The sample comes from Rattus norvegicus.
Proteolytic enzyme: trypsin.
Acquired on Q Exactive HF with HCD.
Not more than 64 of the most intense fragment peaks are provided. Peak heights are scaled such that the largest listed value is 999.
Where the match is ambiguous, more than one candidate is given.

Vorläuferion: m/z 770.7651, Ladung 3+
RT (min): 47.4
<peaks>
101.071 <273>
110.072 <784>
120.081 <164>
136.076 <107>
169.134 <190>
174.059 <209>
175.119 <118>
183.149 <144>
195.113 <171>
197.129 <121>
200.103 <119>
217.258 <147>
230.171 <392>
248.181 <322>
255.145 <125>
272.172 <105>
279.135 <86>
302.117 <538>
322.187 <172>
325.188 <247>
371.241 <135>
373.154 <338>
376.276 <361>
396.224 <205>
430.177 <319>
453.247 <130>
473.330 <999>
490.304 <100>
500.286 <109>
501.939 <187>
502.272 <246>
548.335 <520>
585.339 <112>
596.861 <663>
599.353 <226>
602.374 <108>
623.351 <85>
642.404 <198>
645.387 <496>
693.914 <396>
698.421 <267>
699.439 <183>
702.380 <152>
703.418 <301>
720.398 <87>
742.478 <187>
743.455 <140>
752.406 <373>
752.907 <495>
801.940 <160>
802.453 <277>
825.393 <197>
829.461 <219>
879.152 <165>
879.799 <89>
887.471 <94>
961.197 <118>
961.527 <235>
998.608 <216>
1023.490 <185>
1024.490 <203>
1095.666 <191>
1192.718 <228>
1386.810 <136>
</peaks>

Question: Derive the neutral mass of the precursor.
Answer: (m/z − 1.00728) × 3 = 2309.273 Da.

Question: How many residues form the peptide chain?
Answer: Its length is 20 residues.

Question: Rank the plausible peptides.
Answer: [Acetyl]-MQAGPVQAVPPPPPVVTEPK[TMT6plex]
Conf.: 99%

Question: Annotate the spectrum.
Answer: 473.330 is y2, 596.861 is y9(2+), 302.117 is b2, 548.335 is y8(2+), 645.387 is y10(2+), 693.914 is y11(2+), 230.171 is tag ion, 376.276 is y1, 373.154 is b3, 430.177 is b4, 703.418 is y4, 101.071 is imm Q, 325.188 is internal PVQ, 1192.718 is y9, 998.608 is y7, 174.059 is b1, 396.224 is internal PVQA, 825.393 is b8, 1095.666 is y8, 169.134 is internal PV-CO, 195.113 is internal PP, 743.455 is y12(2+), 1386.810 is y11, 197.129 is internal PV, 200.103 is internal QA, 585.339 is y3-NH3, 602.374 is y3, 490.304 is internal PPPVV